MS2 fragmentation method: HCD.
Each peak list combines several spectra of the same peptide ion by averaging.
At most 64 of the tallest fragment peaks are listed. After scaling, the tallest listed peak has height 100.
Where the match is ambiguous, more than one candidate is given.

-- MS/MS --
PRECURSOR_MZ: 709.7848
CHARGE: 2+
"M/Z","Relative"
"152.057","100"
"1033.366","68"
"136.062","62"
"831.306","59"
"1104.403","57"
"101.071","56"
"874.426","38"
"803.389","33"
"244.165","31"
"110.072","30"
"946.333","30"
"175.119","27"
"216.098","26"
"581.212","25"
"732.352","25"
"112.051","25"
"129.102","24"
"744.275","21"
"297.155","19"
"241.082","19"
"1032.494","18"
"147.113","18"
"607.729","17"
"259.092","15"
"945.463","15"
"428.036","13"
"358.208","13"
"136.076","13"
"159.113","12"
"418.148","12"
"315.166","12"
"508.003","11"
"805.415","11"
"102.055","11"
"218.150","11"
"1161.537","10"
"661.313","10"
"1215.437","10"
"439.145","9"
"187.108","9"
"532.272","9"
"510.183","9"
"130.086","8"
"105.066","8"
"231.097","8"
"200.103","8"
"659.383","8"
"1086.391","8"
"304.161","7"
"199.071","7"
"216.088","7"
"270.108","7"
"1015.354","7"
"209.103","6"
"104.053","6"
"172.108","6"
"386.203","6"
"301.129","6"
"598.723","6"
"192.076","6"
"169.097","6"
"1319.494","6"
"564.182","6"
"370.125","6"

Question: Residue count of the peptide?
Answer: Its length is 11 residues.

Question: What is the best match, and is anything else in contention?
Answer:
* VSQASDSYYY(+79.97)R (95%)
* VSQASDSYY(+79.97)YR (5%)

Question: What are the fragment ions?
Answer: y1 175.12 | y2 418.15 | y3 581.21 | y4 744.28 | y5 831.31 | y6 946.33 | y7 1033.37 | y8 1104.40 | y10 1319.49 | b2 187.11 | b3 315.17 | b4 386.20 | y3-17 564.18 | y7-18 1015.35 | y8-18 1086.39 | y9-17 1215.44 | y9-18^2+ 607.73 | b2-18 169.10 | b3-18 297.16 | a2 159.11 | a4 358.21 | imm(Q) 101.07 | imm(Y) 136.08